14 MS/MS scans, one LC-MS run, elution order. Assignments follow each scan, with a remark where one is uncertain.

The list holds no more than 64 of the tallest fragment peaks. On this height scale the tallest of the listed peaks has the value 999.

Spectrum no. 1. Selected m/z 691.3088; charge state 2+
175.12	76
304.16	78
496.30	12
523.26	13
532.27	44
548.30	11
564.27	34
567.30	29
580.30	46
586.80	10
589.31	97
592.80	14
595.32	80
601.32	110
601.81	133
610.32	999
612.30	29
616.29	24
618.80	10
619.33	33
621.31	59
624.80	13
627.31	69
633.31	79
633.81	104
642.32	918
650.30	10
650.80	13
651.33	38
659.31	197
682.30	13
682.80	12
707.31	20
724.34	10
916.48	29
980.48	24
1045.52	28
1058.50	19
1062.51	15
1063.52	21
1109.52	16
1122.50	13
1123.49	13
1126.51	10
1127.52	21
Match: [TMTpro]-S[Phospho]SSRM[Oxidation]EER
Estimated probability: 45%
Not ruled out: [TMTpro]-SSS[Phospho]RM[Oxidation]EER - 25%; [TMTpro]-SS[Phospho]SRM[Oxidation]EER - 20%
Same sequence; the site is what is uncertain.
Precursor neutral mass: 1380.603 Da
Ion assignments for the first candidate: 175.12 = y1; 304.16 = y2; 548.30 = b3-H3PO4; 980.48 = b6-H3PO4; 1109.52 = b7-H3PO4; 642.32 = precursor-H3PO4²⁺; 659.31 = precursor-CH4SO²⁺; 682.30 = precursor-H2O²⁺; 682.80 = precursor-NH3²⁺

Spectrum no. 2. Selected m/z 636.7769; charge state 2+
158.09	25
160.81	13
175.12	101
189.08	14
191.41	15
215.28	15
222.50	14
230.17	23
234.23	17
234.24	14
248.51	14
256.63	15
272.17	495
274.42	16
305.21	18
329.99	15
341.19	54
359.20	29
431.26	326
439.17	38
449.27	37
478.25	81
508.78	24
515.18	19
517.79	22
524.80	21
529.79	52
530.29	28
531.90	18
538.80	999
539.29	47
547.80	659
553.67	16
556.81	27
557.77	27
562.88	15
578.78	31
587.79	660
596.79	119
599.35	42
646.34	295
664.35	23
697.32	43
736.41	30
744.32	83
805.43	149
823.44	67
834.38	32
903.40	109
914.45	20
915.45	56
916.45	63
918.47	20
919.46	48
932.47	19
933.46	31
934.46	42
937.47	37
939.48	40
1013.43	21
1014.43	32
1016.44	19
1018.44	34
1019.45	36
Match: [TMTpro]-GS[Phospho]PAHS[Phospho]PR
Estimated probability: 99%
Elemental formula: C41[13C]7H80N14[15N]2O20P2 | Backbone bonds with an ion: 5 of 7 | Precursor neutral mass: 1271.539 Da | Order not shown by the fragments: G1-S2, P3-A4
Ion assignments: 175.12 = y1; 272.17 = y2; 439.17 = y3; 744.32 = y6; 697.32 = b4; 834.38 = b5; 158.09 = y1-NH3; 341.19 = y3-H3PO4; 478.25 = y4-H3PO4; 646.34 = y6-H3PO4; 431.26 = b2-H3PO4; 599.35 = b4-H3PO4; 736.41 = b5-H3PO4; 903.40 = b6-H3PO4; 587.79 = precursor-H3PO4²⁺; 305.21 = whole tag

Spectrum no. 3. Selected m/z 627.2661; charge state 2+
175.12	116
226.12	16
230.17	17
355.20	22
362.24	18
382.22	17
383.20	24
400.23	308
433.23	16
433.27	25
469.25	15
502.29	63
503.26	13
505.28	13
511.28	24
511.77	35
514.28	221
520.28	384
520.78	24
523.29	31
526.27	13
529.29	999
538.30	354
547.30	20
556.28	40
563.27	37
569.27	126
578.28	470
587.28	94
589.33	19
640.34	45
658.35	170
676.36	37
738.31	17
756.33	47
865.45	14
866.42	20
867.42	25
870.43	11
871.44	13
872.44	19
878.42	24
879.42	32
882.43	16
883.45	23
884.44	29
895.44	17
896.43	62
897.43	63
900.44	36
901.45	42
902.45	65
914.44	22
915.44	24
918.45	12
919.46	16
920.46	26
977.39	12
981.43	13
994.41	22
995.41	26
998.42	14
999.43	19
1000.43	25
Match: [TMTpro]-GAS[Phospho]SS[Phospho]PQR
Estimated probability: 98%
Elemental formula: C38[13C]7H79N13[15N]2O22P2 | Backbone bonds with an ion: 4 of 7 | Precursor neutral mass: 1252.518 Da | Order not shown by the fragments: S3-S5, P6-Q7
Ion assignments: 175.12 = y1; 400.23 = y3; 362.24 = b1; 433.27 = b2; 382.22 = y3-H2O; 383.20 = y3-NH3; 469.25 = y4-H3PO4; 556.28 = y5-H3PO4; 502.29 = b3-H3PO4; 589.33 = b4-H3PO4; 756.33 = b5-H3PO4; 981.43 = b7-H3PO4; 578.28 = precursor-H3PO4²⁺

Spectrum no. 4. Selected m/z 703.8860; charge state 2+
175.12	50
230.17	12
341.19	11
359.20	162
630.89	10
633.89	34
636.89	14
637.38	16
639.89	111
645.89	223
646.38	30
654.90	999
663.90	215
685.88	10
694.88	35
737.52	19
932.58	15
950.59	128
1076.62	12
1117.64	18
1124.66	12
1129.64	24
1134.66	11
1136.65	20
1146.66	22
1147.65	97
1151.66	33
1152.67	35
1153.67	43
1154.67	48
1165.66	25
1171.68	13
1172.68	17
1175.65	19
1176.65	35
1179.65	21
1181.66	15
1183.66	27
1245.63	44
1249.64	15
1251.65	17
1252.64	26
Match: [TMTpro]-K[TMTpro]GSS[Phospho]PSR
Estimated probability: 85%
Not ruled out: [TMTpro]-K[TMTpro]GS[Phospho]SPSR - 5%
Same sequence; the site is what is uncertain.
Elemental formula: C44[13C]14H102N13[15N]4O20P | Backbone bonds with an ion: 3 of 6 | Precursor neutral mass: 1405.757 Da | Order not shown by the fragments: G2-S4, P5-S6
Ion assignments for the first candidate: 175.12 = y1; 359.20 = y3; 737.52 = b1; 341.19 = y3-H2O; 950.59 = b4-H3PO4; 1134.66 = b6-H3PO4; 654.90 = precursor-H3PO4²⁺; 694.88 = precursor-H2O²⁺

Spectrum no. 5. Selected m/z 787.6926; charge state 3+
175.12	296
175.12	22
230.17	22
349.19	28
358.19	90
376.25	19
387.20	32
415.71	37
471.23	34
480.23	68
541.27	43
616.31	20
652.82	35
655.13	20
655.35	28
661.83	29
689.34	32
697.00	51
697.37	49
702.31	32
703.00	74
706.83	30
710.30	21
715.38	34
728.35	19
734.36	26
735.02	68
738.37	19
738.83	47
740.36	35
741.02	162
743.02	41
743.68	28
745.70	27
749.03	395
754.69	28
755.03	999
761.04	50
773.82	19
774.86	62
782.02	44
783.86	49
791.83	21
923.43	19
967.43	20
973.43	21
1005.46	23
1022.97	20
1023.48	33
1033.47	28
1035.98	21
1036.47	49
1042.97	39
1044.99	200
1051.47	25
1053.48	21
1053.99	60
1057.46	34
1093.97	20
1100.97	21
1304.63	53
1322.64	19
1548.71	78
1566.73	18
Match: [TMTpro]-ASVRGS[Phospho]SEEDEDARTPDR
Estimated probability: 45%
Not ruled out: [TMTpro]-AS[Phospho]VRGSSEEDEDARTPDR - 40%
Same sequence; the site is what is uncertain.
Precursor neutral mass: 2360.056 Da
Ion assignments for the first candidate: 175.12 = y1; 387.20 = y3; 715.38 = y6; 358.19 = y6²⁺; 415.71 = y7²⁺; 480.23 = y8²⁺; 710.30 = y12²⁺; 376.25 = b1; 1093.97 = b17²⁺; 697.37 = y6-H2O; 349.19 = y6-H2O²⁺; 1057.46 = y9-NH3; 1304.63 = b10-H3PO4; 652.82 = b10-H3PO4²⁺; 1548.71 = b12-H3PO4; 774.86 = b12-H3PO4²⁺; 1044.99 = b17-H3PO4²⁺; 755.03 = precursor-H3PO4³⁺; 782.02 = precursor-NH3³⁺

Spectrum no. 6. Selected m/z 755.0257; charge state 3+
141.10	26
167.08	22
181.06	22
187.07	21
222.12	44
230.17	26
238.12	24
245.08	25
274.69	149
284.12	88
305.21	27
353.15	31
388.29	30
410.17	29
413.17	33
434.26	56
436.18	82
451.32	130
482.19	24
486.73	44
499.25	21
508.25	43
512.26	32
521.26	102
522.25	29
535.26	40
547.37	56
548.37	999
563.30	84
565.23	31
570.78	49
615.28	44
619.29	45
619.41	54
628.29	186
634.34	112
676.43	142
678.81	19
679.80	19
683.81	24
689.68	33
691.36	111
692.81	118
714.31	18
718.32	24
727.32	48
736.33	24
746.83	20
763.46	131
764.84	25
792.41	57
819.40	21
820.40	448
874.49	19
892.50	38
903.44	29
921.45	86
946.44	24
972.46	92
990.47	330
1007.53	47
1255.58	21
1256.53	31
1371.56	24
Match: [TMTpro]-EEAGETS[Phospho]PADESGAPK[TMTpro]
Estimated probability: 99%
Elemental formula: C79[13C]14H150N19[15N]4O39P | Backbone bonds with an ion: 13 of 15 | Precursor neutral mass: 2262.055 Da | Order not shown by the fragments: S7-A9
Ion assignments: 451.32 = y1; 548.37 = y2; 274.69 = y2²⁺; 619.41 = y3; 676.43 = y4; 763.46 = y5; 892.50 = y6; 1007.53 = y7; 434.26 = b1; 563.30 = b2; 634.34 = b3; 691.36 = b4; 820.40 = b5; 921.45 = b6; 1256.53 = b9; 1371.56 = b10; 874.49 = y6-H2O; 903.44 = b6-H2O; 990.47 = b7-H3PO4; 792.41 = a5; 187.07 = internal-GE; 245.08 = internal-DE; 284.12 = internal-PAD; 413.17 = internal-PADE; 305.21 = whole tag

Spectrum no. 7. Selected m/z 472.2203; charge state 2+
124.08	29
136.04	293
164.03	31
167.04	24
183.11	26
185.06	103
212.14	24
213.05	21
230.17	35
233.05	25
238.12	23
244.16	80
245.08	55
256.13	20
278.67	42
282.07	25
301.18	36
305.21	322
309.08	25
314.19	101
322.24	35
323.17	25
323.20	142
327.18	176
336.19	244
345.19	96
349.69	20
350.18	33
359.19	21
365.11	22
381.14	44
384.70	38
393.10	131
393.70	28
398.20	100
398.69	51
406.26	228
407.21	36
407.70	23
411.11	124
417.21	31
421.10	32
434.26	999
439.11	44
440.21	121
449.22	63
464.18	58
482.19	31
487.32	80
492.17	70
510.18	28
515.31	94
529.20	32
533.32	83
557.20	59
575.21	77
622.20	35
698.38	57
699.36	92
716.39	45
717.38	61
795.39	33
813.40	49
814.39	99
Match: none found
Precursor neutral mass: 942.426 Da

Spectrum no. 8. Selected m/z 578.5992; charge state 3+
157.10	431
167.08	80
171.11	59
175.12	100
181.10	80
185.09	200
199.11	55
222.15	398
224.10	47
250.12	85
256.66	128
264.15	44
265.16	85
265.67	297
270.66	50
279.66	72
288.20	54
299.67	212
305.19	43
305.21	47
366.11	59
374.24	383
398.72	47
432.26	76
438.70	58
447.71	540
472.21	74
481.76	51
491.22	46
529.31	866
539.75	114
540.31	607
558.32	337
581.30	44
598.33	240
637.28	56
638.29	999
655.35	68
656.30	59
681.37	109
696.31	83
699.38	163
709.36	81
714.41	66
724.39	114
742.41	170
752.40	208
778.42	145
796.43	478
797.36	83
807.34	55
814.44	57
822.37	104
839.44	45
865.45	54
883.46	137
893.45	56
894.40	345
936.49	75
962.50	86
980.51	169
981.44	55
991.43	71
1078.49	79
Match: [TMTpro]-S[Phospho]PSPSPTS[Phospho]PGSLR
Estimated probability: 99%
Elemental formula: C61[13C]7H115N17[15N]2O29P2 | Backbone bonds with an ion: 10 of 12 | Precursor neutral mass: 1732.776 Da | Order not shown by the fragments: P2-S3, G10-S11
Ion assignments: 175.12 = y1; 288.20 = y2; 432.26 = y4; 529.31 = y5; 265.16 = y5²⁺; 696.31 = y6; 797.36 = y7; 894.40 = y8; 447.71 = y8²⁺; 981.44 = y9; 491.22 = y9²⁺; 1078.49 = y10; 539.75 = y10²⁺; 472.21 = b1; 656.30 = b3; 598.33 = y6-H3PO4; 299.67 = y6-H3PO4²⁺; 699.38 = y7-H3PO4; 796.43 = y8-H3PO4; 398.72 = y8-H3PO4²⁺; 438.70 = y8-H2O²⁺; 883.46 = y9-H3PO4; 980.51 = y10-H3PO4; 558.32 = b3-H3PO4; 638.29 = b3-H2O; 742.41 = b5-H3PO4; 822.37 = b5-H2O; 157.10 = internal-PS-CO; 167.08 = internal-PS-H2O; 171.11 = internal-PT-CO; 181.10 = internal-PT-H2O; 185.09 = internal-PS; 199.11 = internal-PT; 366.11 = internal-PTS[Phospho]; 305.21 = whole tag

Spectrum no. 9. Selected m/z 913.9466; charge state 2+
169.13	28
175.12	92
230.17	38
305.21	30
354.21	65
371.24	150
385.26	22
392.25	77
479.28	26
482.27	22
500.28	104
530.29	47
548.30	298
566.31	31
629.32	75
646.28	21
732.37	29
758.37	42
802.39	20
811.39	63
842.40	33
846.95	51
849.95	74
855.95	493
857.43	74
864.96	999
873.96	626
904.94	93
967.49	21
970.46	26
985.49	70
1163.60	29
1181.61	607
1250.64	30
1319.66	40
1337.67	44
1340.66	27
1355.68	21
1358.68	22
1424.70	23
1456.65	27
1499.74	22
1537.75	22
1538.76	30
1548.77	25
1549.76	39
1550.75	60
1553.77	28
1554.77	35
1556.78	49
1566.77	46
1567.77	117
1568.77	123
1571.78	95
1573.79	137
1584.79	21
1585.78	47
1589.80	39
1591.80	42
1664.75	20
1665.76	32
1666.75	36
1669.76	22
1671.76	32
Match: [TMTpro]-SSS[Phospho]PVQVEEEPVR
Estimated probability: 99%
Elemental formula: C68[13C]7H125N18[15N]2O30P | Backbone bonds with an ion: 10 of 12 | Precursor neutral mass: 1825.879 Da | Order not shown by the fragments: P4-V5, P11-V12
Ion assignments: 175.12 = y1; 371.24 = y3; 500.28 = y4; 629.32 = y5; 758.37 = y6; 857.43 = y7; 985.49 = y8; 1181.61 = y10; 392.25 = b1; 479.28 = b2; 646.28 = b3; 842.40 = b5; 970.46 = b6; 1456.65 = b10; 354.21 = y3-NH3; 482.27 = y4-H2O; 967.49 = y8-H2O; 1163.60 = y10-H2O; 1250.64 = y11-H3PO4; 1337.67 = y12-H3PO4; 548.30 = b3-H3PO4; 1358.68 = b10-H3PO4; 864.96 = precursor-H3PO4²⁺; 904.94 = precursor-H2O²⁺; 305.21 = whole tag

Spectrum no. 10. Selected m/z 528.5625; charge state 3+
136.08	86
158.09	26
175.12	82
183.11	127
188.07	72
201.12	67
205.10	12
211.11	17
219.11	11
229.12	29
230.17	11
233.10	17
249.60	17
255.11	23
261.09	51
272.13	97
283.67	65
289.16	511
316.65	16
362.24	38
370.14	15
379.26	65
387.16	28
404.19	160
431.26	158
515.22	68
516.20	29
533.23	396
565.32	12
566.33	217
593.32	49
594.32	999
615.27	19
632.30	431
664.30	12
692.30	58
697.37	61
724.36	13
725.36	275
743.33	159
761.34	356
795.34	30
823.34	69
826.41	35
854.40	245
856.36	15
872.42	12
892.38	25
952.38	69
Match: [TMTpro]-GS[Phospho]YMEVEDNR
Estimated probability: 99%
Elemental formula: C56[13C]7H100N15[15N]2O26PS | Backbone bonds with an ion: 8 of 9 | Precursor neutral mass: 1582.666 Da | Order not shown by the fragments: S2-Y3
Ion assignments: 175.12 = y1; 289.16 = y2; 404.19 = y3; 533.23 = y4; 632.30 = y5; 316.65 = y5²⁺; 761.34 = y6; 892.38 = y7; 362.24 = b1; 692.30 = b3; 823.34 = b4; 952.38 = b5; 158.09 = y1-NH3; 272.13 = y2-NH3; 387.16 = y3-NH3; 515.22 = y4-H2O; 516.20 = y4-NH3; 615.27 = y5-NH3; 743.33 = y6-H2O; 431.26 = b2-H3PO4; 594.32 = b3-H3PO4; 725.36 = b4-H3PO4; 854.40 = b5-H3PO4; 664.30 = a3; 795.34 = a4; 201.12 = internal-EV-CO; 211.11 = internal-EV-H2O; 229.12 = internal-EV; 233.10 = internal-ME-CO; 261.09 = internal-ME; 136.08 = Y immonium

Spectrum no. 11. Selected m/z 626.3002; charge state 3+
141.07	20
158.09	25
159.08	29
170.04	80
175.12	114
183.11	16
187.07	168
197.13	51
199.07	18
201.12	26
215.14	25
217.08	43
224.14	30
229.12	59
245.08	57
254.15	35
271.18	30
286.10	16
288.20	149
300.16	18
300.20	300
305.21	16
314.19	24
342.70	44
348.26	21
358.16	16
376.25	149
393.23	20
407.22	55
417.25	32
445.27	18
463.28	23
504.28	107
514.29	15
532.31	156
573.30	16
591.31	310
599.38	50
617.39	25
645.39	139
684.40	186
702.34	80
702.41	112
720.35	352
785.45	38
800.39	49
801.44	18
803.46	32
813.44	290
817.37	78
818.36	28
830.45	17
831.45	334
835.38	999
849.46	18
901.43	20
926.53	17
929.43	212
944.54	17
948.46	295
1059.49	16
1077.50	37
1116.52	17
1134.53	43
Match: [TMTpro]-ASS[Phospho]LGEIDESSELR
Estimated probability: 95%
Elemental formula: C68[13C]7H127N18[15N]2O33P | Backbone bonds with an ion: 12 of 13 | Precursor neutral mass: 1875.879 Da | Order not shown by the fragments: S3-L4
Ion assignments: 175.12 = y1; 288.20 = y2; 417.25 = y3; 504.28 = y4; 591.31 = y5; 720.35 = y6; 835.38 = y7; 948.46 = y8; 1077.50 = y9; 1134.53 = y10; 376.25 = b1; 463.28 = b2; 800.39 = b5; 929.43 = b6; 158.09 = y1-NH3; 271.18 = y2-NH3; 573.30 = y5-H2O; 702.34 = y6-H2O; 817.37 = y7-H2O; 818.36 = y7-NH3; 1059.49 = y9-H2O; 1116.52 = y10-H2O; 445.27 = b2-H2O; 532.31 = b3-H3PO4; 645.39 = b4-H3PO4; 702.41 = b5-H3PO4; 831.45 = b6-H3PO4; 944.54 = b7-H3PO4; 348.26 = a1; 901.43 = a6; 159.08 = internal-GE-CO; 187.07 = internal-GE; 199.07 = internal-ES-H2O; 201.12 = internal-ID-CO; 217.08 = internal-ES; 229.12 = internal-ID; 245.08 = internal-DE; 300.16 = internal-LGE; 358.16 = internal-EID; 305.21 = whole tag

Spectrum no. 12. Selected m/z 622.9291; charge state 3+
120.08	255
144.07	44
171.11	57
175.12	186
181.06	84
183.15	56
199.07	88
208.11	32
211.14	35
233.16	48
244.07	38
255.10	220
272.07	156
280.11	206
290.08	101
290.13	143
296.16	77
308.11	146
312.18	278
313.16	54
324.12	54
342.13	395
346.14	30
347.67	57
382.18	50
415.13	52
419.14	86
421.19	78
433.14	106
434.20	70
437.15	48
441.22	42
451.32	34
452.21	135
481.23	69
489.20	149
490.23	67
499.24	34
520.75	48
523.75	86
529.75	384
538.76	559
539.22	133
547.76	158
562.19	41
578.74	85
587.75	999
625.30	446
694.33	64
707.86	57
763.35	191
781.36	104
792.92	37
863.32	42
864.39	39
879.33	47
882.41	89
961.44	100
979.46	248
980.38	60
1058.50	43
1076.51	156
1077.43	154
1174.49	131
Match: [Acetyl]-TEC[Carbamidomethyl]FLPPTSS[Phospho]PSEHR
Estimated probability: 99%
Elemental formula: C76H116N21O30PS | Backbone bonds with an ion: 10 of 14 | Precursor neutral mass: 1865.765 Da | Order not shown by the fragments: E2-C3, F4-L5, S9-S10, P11-S12
Ion assignments: 175.12 = y1; 312.18 = y2; 441.22 = y3; 625.30 = y5; 313.16 = y5²⁺; 879.33 = y7; 980.38 = y8; 1077.43 = y9; 539.22 = y9²⁺; 1174.49 = y10; 587.75 = y10²⁺; 144.07 = b1; 433.14 = b3; 694.33 = y6-H3PO4; 347.67 = y6-H3PO4²⁺; 781.36 = y7-H3PO4; 882.41 = y8-H3PO4; 979.46 = y9-H3PO4; 490.23 = y9-H3PO4²⁺; 1076.51 = y10-H3PO4; 538.76 = y10-H3PO4²⁺; 578.74 = y10-H2O²⁺; 255.10 = b2-H2O; 415.13 = b3-H2O; 562.19 = b4-H2O; 183.15 = internal-LP-CO; 211.14 = internal-LP; 272.07 = internal-EC[Carbamidomethyl]-H2O; 280.11 = internal-C[Carbamidomethyl]F-CO; 290.08 = internal-EC[Carbamidomethyl]; 296.16 = internal-PPT; 308.11 = internal-C[Carbamidomethyl]F; 419.14 = internal-EC[Carbamidomethyl]F-H2O; 421.19 = internal-C[Carbamidomethyl]FL; 437.15 = internal-EC[Carbamidomethyl]F; 120.08 = F immonium

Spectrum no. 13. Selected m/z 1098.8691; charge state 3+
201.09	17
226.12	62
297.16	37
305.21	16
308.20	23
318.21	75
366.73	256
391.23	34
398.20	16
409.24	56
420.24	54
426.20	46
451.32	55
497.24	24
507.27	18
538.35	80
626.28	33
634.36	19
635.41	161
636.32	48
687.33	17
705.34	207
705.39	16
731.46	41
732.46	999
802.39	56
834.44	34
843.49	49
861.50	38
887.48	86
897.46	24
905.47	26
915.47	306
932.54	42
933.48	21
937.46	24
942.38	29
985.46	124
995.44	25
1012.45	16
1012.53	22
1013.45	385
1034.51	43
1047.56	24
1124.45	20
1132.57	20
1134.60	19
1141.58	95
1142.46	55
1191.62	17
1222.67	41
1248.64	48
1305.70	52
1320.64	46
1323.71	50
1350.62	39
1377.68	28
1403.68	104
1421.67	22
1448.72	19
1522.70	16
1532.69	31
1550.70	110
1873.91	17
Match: [TMTpro]-DSES[Phospho]PLPPLTPQAEAEGGSDAEPPSK[TMTpro]
Estimated probability: 99%
Elemental formula: C126[13C]14H223N30[15N]4O54P | Backbone bonds with an ion: 18 of 25 | Precursor neutral mass: 3293.585 Da | Order not shown by the fragments: S4-L6, P7-L9, P11-E14
Ion assignments: 451.32 = y1; 538.35 = y2; 635.41 = y3; 318.21 = y3²⁺; 732.46 = y4; 366.73 = y4²⁺; 861.50 = y5; 932.54 = y6; 1047.56 = y7; 1134.60 = y8; 1191.62 = y9; 1248.64 = y10; 1377.68 = y11; 1448.72 = y12; 1873.91 = y16; 937.46 = y16²⁺; 1141.58 = y20²⁺; 420.24 = b1; 507.27 = b2; 636.32 = b3; 1013.45 = b6; 1320.64 = b9; 843.49 = y5-H2O; 1132.57 = y20-H2O²⁺; 705.34 = b4-H3PO4; 802.39 = b5-H3PO4; 915.47 = b6-H3PO4; 995.44 = b6-H2O; 1012.53 = b7-H3PO4; 1222.67 = b9-H3PO4; 1323.71 = b10-H3PO4; 1403.68 = b10-H2O; 985.46 = a6; 201.09 = internal-AE; 226.12 = internal-PQ; 297.16 = internal-PQA; 308.20 = internal-PLP; 398.20 = internal-TPQA; 409.24 = internal-PPLT; 426.20 = internal-PQAE; 497.24 = internal-PQAEA; 626.28 = internal-PQAEAE; 634.36 = internal-PPLTPQ; 305.21 = whole tag

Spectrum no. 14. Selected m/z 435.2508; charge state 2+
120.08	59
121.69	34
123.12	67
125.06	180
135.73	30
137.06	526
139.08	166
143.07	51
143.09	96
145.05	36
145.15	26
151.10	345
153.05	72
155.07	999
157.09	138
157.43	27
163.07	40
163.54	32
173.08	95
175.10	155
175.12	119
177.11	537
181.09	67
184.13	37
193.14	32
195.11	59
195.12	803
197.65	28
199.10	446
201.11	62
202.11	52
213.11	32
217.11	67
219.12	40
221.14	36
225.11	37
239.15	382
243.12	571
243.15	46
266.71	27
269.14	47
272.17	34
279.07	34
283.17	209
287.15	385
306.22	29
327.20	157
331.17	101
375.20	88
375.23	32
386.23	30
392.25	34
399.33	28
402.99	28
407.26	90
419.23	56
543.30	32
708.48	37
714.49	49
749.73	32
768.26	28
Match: unassigned
Precursor neutral mass: 868.487 Da

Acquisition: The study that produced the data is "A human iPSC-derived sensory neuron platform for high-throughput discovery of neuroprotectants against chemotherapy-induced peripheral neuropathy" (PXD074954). The biological material was derived from Homo sapiens. The digesting enzyme was trypsin. Instrument: Orbitrap Ascend; fragmentation: HCD.